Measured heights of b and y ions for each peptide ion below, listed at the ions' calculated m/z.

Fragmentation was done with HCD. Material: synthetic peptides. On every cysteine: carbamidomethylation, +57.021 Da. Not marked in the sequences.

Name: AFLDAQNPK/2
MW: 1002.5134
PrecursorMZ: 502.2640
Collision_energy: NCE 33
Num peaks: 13
147.113 15 y1
219.113 58 b2
244.166 35 y2
332.197 2 b3
358.208 23 y3
393.211 2 y7 2+
447.224 1 b4
486.267 8 y4
557.304 46 y5
672.331 100 y6
760.362 2 b7
785.415 91 y7
932.484 3 y8

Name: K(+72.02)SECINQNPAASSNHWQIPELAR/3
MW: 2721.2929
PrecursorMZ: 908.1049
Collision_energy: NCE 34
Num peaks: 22
175.119 62 y1
246.156 5 y2
288.155 29 b2
359.240 13 y3
417.198 37 b3
575.312 8 y9 2+
585.336 100 y5
698.420 27 y6
719.365 16 y12 2+
754.884 10 y13 2+
826.478 38 y7
838.929 57 y15 2+
895.950 17 y16 2+
1012.557 41 y8
1017.001 17 y18 2+
1149.616 23 y9
1263.659 10 y10
1350.691 15 y11
1437.723 24 y12
1508.760 15 y13
1579.798 10 y14
1676.850 25 y15

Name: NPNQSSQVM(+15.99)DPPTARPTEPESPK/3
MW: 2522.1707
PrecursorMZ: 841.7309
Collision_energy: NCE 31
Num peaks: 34
147.113 5 y1
212.103 9 b2
244.166 15 y2
279.150 1 y5 2+
326.146 4 b3
331.198 6 y3
454.204 3 b4
460.240 1 y4
541.237 2 b5
556.291 3 y10 2+
557.293 7 y5
606.815 1 y11 2+
655.341 2 y12 2+
686.336 1 y6
703.867 100 y13 2+
756.327 1 b7
761.381 5 y14 2+
820.378 3 b15 2+
834.898 4 y15 2+
855.396 1 b8
884.433 13 y16 2+
884.436 13 y8
948.462 3 y17 2+
991.978 3 y18 2+
1035.494 16 y19 2+
1040.537 1 y9
1099.523 6 y20 2+
1111.574 1 y10
1117.458 4 b10
1156.545 4 y21 2+
1212.622 1 y11
1214.511 1 b11
1406.727 10 y13
1668.790 1 y15

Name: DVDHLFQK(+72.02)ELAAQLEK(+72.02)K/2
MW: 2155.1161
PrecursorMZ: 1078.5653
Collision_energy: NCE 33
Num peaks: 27
147.113 31 y1
347.229 100 y2
467.188 99 b4
476.271 24 y3
528.261 13 b8 2+
580.273 71 b5
589.356 29 y4
592.783 12 b9 2+
717.414 18 y5
727.341 52 b6
788.451 28 y6
855.400 41 b7
859.488 32 y7
914.004 11 y14 2+
971.518 13 y15 2+
972.572 22 y8
1055.516 36 b8
1101.615 36 y9
1184.558 42 b9
1297.642 20 b10
1301.731 22 y10
1368.679 28 b11
1429.790 22 y11
1439.717 21 b12
1567.775 9 b13
1576.858 32 y12
1689.942 11 y13

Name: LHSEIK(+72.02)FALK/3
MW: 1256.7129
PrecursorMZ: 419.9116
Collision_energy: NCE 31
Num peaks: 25
130.602 1 y2 2+
147.113 62 y1
166.121 1 y3 2+
239.655 7 y4 2+
251.150 47 b2
260.197 38 y2
331.234 32 y3
338.182 11 b3
339.713 11 y5 2+
390.716 6 b6 2+
396.255 1 y6 2+
464.250 1 b7 2+
467.225 43 b4
478.302 100 y4
499.769 1 b8 2+
504.292 1 y8 2+
556.311 1 b9 2+
572.822 1 y9 2+
580.309 43 b5
678.419 23 y5
780.425 10 b6
791.503 1 y6
920.545 1 y7
927.493 1 b7
998.531 1 b8

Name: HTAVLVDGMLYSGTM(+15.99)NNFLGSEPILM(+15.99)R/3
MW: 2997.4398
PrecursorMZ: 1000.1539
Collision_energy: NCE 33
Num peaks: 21
175.119 82 y1
239.114 50 b2
310.151 19 b3
322.154 16 y2
409.219 37 b4
435.238 29 y3
522.303 48 b5
621.372 33 b6
645.375 88 y5
736.399 33 b7
774.418 22 y6
793.420 26 b8
861.450 14 y7
918.471 100 y8
924.461 65 b9
1031.555 57 y9
1037.545 50 b10
1178.624 27 y10
1200.608 40 b11
1287.640 10 b12
1406.710 10 y12

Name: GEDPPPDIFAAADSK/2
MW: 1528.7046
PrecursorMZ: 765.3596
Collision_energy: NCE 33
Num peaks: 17
147.113 34 y1
187.071 24 b2
234.145 35 y2
302.098 22 b3
349.172 8 y3
399.151 11 b4
491.246 8 y5
517.761 12 y10 2+
562.283 8 y6
566.288 100 y11 2+
614.814 38 y12 2+
709.352 15 y7
822.436 14 y8
937.463 11 y9
1034.515 57 y10
1131.568 54 y11
1228.621 12 y12

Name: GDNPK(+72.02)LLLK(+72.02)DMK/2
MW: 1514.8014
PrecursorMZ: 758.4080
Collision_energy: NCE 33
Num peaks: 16
147.113 66 y1
173.056 100 b2
278.153 14 y2
287.099 9 b3
384.151 4 b4
393.180 15 y3
584.267 6 b5
593.296 19 y4
615.362 37 y9 2+
685.355 3 b11 2+
697.352 3 b6
706.380 21 y5
819.464 27 y6
932.549 36 y7
1132.665 9 y8
1229.717 14 y9

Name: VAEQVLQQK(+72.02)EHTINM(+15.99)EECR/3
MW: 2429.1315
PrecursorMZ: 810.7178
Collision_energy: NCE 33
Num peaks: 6
171.113 100 b2
175.119 64 y1
300.155 41 b3
428.214 70 b4
527.282 27 b5
640.366 11 b6

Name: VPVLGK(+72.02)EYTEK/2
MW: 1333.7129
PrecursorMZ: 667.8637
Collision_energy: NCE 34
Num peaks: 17
147.113 10 y1
197.128 82 b2
276.155 5 y2
296.197 16 b3
377.203 12 y3
409.281 6 b4
520.269 3 y8 2+
540.266 18 y4
569.803 1 y9 2+
618.330 39 y10 2+
669.309 12 y5
795.461 2 b7
869.425 9 y6
926.447 72 y7
1039.531 100 y8
1138.599 43 y9
1235.652 16 y10